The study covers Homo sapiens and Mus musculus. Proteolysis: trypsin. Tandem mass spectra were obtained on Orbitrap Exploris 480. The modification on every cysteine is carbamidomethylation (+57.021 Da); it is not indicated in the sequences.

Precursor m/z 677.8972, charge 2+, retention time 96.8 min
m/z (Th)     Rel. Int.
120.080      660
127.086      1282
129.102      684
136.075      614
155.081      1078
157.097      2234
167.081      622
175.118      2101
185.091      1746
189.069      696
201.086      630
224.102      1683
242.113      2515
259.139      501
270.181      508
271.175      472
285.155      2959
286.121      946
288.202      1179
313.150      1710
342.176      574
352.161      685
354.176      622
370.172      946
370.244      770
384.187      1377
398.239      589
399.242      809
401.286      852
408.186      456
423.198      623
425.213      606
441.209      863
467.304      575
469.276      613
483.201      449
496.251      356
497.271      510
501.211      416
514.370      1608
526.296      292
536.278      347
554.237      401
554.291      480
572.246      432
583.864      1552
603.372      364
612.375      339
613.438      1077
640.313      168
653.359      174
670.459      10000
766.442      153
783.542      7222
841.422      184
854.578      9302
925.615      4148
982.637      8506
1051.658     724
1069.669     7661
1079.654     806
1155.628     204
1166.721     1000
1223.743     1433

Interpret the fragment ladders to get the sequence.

The precursor sits at m/z 677.8972 with charge 2+, so the neutral mass is 1353.780 Da.

Start at 19.018 (water plus a proton) and follow the y series from the C-terminus:
y1 175.118: +156.100 = R
y2 288.202: +113.084 = L/I
y3 401.286: +113.084 = L/I
y4 514.370: +113.084 = L/I
y5 613.438: +99.068 = V
y6 670.459: +57.021 = G
y7 783.542: +113.083 = L/I
y8 854.578: +71.036 = A
y9 925.615: +71.037 = A
y10 982.637: +57.022 = G
y11 1069.669: +87.032 = S
y12 1166.721: +97.052 = P
y13 1223.743: +57.022 = G
Interval from the last y ion to the full peptide (MH+): 131.04 = M

Take a proton (1.007) as the start and read the b series from the N-terminus:
b2 189.069: +188.062 = a gap that may be G + M, or S + T (this step gives no order)
b3 286.121: +97.052 = P
b ion 501.211: +215.090 = a gap that may be N + T, or Q + S (this step gives no order)
b ion 572.246: +71.035 = A
b ion 841.422: +269.176 = a gap that may be L/I + R (this step gives no order)

Spectrum assigned to MGPSGAALGVLILR (calc. 1353.780 Da). The mass differences alone cannot distinguish L from I.

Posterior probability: 99%
Assigned peaks:
m/z 127.09: internal GP-CO
m/z 129.10: internal GV-CO
m/z 155.08: internal GP
m/z 157.10: internal GV
m/z 167.08: internal PS-H2O
m/z 175.12: y1
m/z 185.09: internal PS
m/z 189.07: b2
m/z 224.10: internal GPS-H2O
m/z 242.11: internal GPS
m/z 270.18: internal LGV
m/z 271.18: y2-NH3
m/z 286.12: b3
m/z 288.20: y2
m/z 313.15: internal PSGA
m/z 384.19: internal PSGAA
m/z 401.29: y3
m/z 483.20: b6-H2O
m/z 497.27: internal PSGAAL
m/z 501.21: b6
m/z 514.37: y4
m/z 554.24: b7-H2O
m/z 572.25: b7
m/z 583.86: y12 2+
m/z 603.37: y13-H2O 2+
m/z 612.38: y13 2+
m/z 613.44: y5
m/z 670.46: y6
m/z 783.54: y7
m/z 841.42: b10
m/z 854.58: y8
m/z 925.62: y9
m/z 982.64: y10
m/z 1051.66: y11-H2O
m/z 1069.67: y11
m/z 1166.72: y12
m/z 1223.74: y13